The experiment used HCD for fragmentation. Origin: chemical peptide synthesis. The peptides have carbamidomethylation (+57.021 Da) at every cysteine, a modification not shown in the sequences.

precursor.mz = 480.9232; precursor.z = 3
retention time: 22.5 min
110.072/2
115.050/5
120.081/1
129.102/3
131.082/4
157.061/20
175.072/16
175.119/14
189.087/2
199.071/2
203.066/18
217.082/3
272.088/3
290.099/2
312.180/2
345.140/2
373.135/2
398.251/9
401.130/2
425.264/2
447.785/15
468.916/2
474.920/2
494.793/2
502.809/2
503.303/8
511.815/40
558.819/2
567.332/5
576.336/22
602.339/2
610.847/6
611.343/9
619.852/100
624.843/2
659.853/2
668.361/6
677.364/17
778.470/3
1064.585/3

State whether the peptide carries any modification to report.
No, there is none to report.

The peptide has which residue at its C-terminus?
It is arginine (R).

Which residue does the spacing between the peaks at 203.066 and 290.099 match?
The peaks are 87.033 apart, matching serine (S) with residue mass 87.032.

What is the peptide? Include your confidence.
SDSEQVTLRIHR (very high)

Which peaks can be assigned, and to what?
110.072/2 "Imm-H"
115.050/5 "n/a"
120.081/1 "n/a"
129.102/3 "n/a"
131.082/4 "n/a"
157.061/20 "n/a"
175.072/16 "a2"
175.119/14 "y1"
189.087/2 "int SE-28"
199.071/2 "int SE-18"
203.066/18 "b2"
217.082/3 "int SE"
272.088/3 "b3-18"
290.099/2 "b3"
312.180/2 "y2"
345.140/2 "int SEQ"
373.135/2 "n/a"
398.251/9 "y6^2"
401.130/2 "b4-18"
425.264/2 "y3"
447.785/15 "y7^2"
468.916/2 "n/a"
474.920/2 "parent-18^3"
494.793/2 "n/a"
502.809/2 "y8-18^2"
503.303/8 "y8-17^2"
511.815/40 "y8^2"
558.819/2 "n/a"
567.332/5 "y9-18^2"
576.336/22 "y9^2"
602.339/2 "n/a"
610.847/6 "y10-18^2"
611.343/9 "y10-17^2"
619.852/100 "y10^2"
624.843/2 "n/a"
659.853/2 "n/a"
668.361/6 "y11-18^2"
677.364/17 "y11^2"
778.470/3 "y6-17"
1064.585/3 "n/a"

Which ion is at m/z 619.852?
The peak at m/z 619.852 is y10^2: the last 10 residues (SEQVTLRIHR), charge 2+.

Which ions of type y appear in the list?
y1, y2, y3, y6, y7, y8, y9, y10 and y11.